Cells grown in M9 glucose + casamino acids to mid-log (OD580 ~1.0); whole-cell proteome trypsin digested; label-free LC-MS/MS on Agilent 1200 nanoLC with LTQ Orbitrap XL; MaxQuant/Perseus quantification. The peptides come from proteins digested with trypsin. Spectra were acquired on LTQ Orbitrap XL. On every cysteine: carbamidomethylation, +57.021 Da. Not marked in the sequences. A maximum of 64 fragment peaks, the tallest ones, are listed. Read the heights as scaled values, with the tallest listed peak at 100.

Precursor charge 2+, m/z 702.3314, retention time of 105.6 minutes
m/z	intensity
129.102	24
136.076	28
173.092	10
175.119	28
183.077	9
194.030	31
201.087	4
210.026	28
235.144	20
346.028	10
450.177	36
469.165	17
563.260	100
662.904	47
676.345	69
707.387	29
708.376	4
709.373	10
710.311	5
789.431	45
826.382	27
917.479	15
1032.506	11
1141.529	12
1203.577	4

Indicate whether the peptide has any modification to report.
No reportable modification.

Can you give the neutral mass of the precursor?
It comes to 1402.648 Da, via (m/z − 1.00728) × 2.

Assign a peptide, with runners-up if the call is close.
{"EAGNDQLILCDR": "99%"}

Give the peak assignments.
y1	175.119
y3	450.177
y4	563.260
y5	676.345
y6	789.431
y7	917.479
y8	1032.506
y10	1203.577
b2	201.087
b2-H2O	183.077
b5-H2O	469.165
b7-H2O	710.311
a2	173.092

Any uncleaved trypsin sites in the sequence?
Zero.

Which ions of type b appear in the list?
b2.

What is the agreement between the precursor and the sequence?
m/z (calc) = 702.3328; error = -2.0 ppm.

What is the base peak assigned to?
mz=563.260; ion=y4; description=the last 4 residues (LCDR), charge 1+